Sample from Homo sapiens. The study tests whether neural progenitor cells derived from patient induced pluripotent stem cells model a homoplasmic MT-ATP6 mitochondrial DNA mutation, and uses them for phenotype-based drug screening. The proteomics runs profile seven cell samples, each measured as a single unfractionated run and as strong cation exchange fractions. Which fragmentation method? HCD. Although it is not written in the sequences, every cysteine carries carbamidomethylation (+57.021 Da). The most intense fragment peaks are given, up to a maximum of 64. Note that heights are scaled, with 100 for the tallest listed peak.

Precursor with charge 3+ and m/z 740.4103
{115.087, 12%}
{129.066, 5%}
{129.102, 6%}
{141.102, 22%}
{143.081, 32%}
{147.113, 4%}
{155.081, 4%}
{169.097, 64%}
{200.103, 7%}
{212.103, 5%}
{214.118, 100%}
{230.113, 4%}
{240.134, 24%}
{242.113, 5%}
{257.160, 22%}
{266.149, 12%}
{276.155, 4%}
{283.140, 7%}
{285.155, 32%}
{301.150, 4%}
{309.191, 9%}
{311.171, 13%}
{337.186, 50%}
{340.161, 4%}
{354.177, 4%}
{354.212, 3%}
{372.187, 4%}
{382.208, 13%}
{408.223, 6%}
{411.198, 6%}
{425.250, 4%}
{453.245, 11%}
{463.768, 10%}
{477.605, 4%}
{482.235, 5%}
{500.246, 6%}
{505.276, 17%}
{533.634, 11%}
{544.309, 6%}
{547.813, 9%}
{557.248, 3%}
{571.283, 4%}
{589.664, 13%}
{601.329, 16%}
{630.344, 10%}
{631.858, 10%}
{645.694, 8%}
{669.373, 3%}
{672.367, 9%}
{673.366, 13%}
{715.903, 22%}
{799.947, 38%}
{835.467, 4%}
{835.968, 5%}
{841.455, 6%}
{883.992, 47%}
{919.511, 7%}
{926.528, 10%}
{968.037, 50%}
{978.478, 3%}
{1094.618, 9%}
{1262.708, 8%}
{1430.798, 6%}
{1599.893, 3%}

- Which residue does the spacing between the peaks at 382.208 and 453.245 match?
  Difference 71.037, in line with alanine (A) (residue mass 71.037).

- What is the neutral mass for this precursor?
  By the relation M = (m/z − 1.00728) × 3, M is 2218.209 Da.

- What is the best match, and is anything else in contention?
  AAAAPAPAPAPAPAPAPAKPKEEK (0.99)

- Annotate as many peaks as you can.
  115.087 (a(2)) | 129.102 (y(1)-H2O) | 141.102 (int. AP-CO) | 143.081 (b(2)) | 147.113 (y(1)) | 169.097 (int. AP) | 214.118 (b(3)) | 240.134 (int. AAP) | 257.160 (a(4)) | 266.149 (int. PAP) | 276.155 (y(2)) | 285.155 (b(4)) | 311.171 (int. AAAP) | 337.186 (int. APAP) | 354.212 (a(5)) | 382.208 (b(5)) | 425.250 (a(6)) | 453.245 (b(6)) | 463.768 (y(8)^2) | 505.276 (int. PAPAPA) | 547.813 (y(10)^2) | 630.344 (y(5)) | 631.858 (y(12)^2) | 669.373 (y(21)^3) | 715.903 (y(14)^2) | 799.947 (y(16)^2) | 835.467 (y(17)^2) | 835.968 (y(17)^2 iso1) | 883.992 (y(18)^2) | 919.511 (y(19)^2) | 926.528 (y(8)) | 968.037 (y(20)^2) | 1094.618 (y(10)) | 1262.708 (y(12)) | 1430.798 (y(14))